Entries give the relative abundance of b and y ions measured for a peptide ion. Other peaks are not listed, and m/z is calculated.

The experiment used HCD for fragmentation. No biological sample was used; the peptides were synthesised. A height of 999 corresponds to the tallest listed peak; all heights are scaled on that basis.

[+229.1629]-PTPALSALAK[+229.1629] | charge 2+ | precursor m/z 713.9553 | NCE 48
327.223 : 160 "b1"
376.276 : 929 "y1"
428.271 : 999 "b2"
447.313 : 699 "y2"
560.397 : 280 "y3"
596.361 : 559 "b4"
631.434 : 200 "y4"
709.445 : 260 "b5"
718.466 : 200 "y5"
796.477 : 260 "b6"
831.550 : 60 "y6"
867.514 : 150 "b7"
902.587 : 30 "y7"
980.598 : 50 "b8"
999.640 : 100 "y8"

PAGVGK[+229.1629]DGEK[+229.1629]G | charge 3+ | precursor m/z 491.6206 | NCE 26
169.097 : 230 "b2"
226.119 : 190 "b3"
325.187 : 120 "b4"
370.237 : 120 "b6++"
427.750 : 140 "b7++"
433.297 : 150 "y2"
546.327 : 200 "y6++"
574.837 : 929 "y7++"
619.361 : 270 "y4"
624.372 : 170 "y8++"
652.882 : 999 "y9++"
688.401 : 809 "y10++"
734.388 : 130 "y5"

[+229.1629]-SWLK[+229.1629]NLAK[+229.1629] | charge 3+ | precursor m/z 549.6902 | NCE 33
317.202 : 200 "b1"
376.276 : 330 "y1"
447.313 : 370 "y2"
487.315 : 320 "b4++"
503.282 : 120 "b2"
516.352 : 320 "y5++"
544.337 : 999 "b5++"
560.397 : 150 "y3"
572.895 : 260 "y6++"
600.879 : 440 "b6++"
616.366 : 80 "b3"
636.397 : 190 "b7++"
665.934 : 370 "y7++"
674.440 : 230 "y4"

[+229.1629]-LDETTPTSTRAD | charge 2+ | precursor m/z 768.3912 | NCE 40
134.045 : 30 "y1"
205.082 : 50 "y2"
343.254 : 350 "b1"
361.183 : 110 "y3"
458.281 : 999 "b2"
462.231 : 70 "y4"
549.263 : 90 "y5"
587.324 : 410 "b3"
650.310 : 40 "y6"
666.354 : 420 "b10++"
688.371 : 519 "b4"
701.872 : 90 "b11++"
747.363 : 380 "y7"
789.419 : 779 "b5"
848.411 : 100 "y8"
949.458 : 270 "y9"
987.520 : 100 "b7"
1074.552 : 60 "b8"
1078.501 : 400 "y10"
1193.528 : 200 "y11"

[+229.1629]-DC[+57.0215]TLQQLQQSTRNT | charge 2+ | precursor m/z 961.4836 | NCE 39
234.108 : 40 "y2"
345.197 : 999 "b1"
390.210 : 100 "y3"
491.257 : 80 "y4"
505.228 : 470 "b2"
578.289 : 699 "y5"
606.275 : 779 "b3"
706.348 : 140 "y6"
719.360 : 659 "b4"
834.406 : 160 "y7"
844.933 : 100 "b12++"
847.418 : 749 "b5"
901.954 : 50 "b13++"
975.477 : 569 "b6"
1075.549 : 140 "y9"
1088.561 : 200 "b7"
1203.608 : 120 "y10"
1216.619 : 90 "b8"
1316.692 : 80 "y11"
1344.678 : 50 "b9"
1417.739 : 40 "y12"
1577.770 : 100 "y13"

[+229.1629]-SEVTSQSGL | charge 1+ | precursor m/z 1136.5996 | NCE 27
317.202 : 110 "b1"
404.214 : 20 "y4"
446.245 : 460 "b2"
491.246 : 20 "y5"
545.313 : 879 "b3"
592.294 : 40 "y6"
646.361 : 789 "b4"
691.362 : 20 "y7"
733.393 : 589 "b5"
820.405 : 30 "y8"
861.452 : 999 "b6"
948.484 : 819 "b7"
1005.505 : 350 "b8"

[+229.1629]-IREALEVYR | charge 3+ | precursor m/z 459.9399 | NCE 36
175.119 : 559 "y1"
250.181 : 190 "b2++"
314.703 : 120 "b3++"
338.182 : 170 "y2"
343.254 : 100 "b1"
350.221 : 70 "b4++"
406.763 : 130 "b5++"
437.251 : 390 "y3"
471.285 : 999 "b6++"
518.283 : 40 "y8++"
520.819 : 330 "b7++"
566.293 : 549 "y4"
602.350 : 150 "b8++"
628.398 : 10 "b3"
679.377 : 270 "y5"
699.435 : 10 "b4"
750.414 : 200 "y6"
812.519 : 20 "b5"
879.457 : 130 "y7"
941.562 : 210 "b6"
1040.630 : 60 "b7"

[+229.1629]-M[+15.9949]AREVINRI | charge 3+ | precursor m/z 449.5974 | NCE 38
132.102 : 62 "y1"
302.676 : 62 "b3++"
367.197 : 125 "b4++"
377.206 : 125 "b1"
402.246 : 999 "y3"
416.731 : 187 "b5++"
448.243 : 125 "b2"
450.275 : 312 "y7++"
473.273 : 125 "b6++"
485.793 : 999 "y8++"
515.330 : 624 "y4"
530.295 : 62 "b7++"
614.398 : 250 "y5"
743.441 : 187 "y6"

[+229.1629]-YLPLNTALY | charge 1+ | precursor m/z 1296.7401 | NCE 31
393.234 : 669 "b1"
506.318 : 999 "b2"
603.370 : 110 "b3"
716.454 : 230 "b4"
791.430 : 100 "y7"
830.497 : 310 "b5"
904.514 : 50 "y8"
931.545 : 290 "b6"
1002.582 : 370 "b7"
1115.666 : 250 "b8"

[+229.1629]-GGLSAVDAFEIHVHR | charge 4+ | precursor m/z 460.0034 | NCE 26
175.119 : 60 "y1"
274.656 : 20 "y4++"
312.178 : 80 "y2"
331.198 : 40 "y5++"
344.213 : 70 "b2"
395.720 : 50 "y6++"
408.216 : 40 "y10+++"
411.246 : 80 "y3"
457.297 : 170 "b3"
469.254 : 270 "y7++"
504.772 : 300 "y8++"
544.329 : 250 "b4"
548.305 : 160 "y4"
562.286 : 999 "y9++"
611.820 : 310 "y10++"
615.366 : 649 "b5"
647.339 : 90 "y11++"
661.389 : 100 "y5"
690.855 : 20 "y12++"
790.432 : 80 "y6"
829.462 : 10 "b7"
937.500 : 30 "y7"

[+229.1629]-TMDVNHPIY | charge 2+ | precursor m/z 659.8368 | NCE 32
182.081 : 20 "y1"
295.165 : 50 "y2"
331.218 : 20 "b1"
392.218 : 200 "y3"
462.258 : 20 "b2"
464.231 : 330 "b6++"
512.758 : 80 "b7++"
529.277 : 20 "y4"
569.300 : 100 "b8++"
577.285 : 300 "b3"
676.354 : 170 "b4"
742.388 : 10 "y6"
790.397 : 999 "b5"
927.456 : 480 "b6"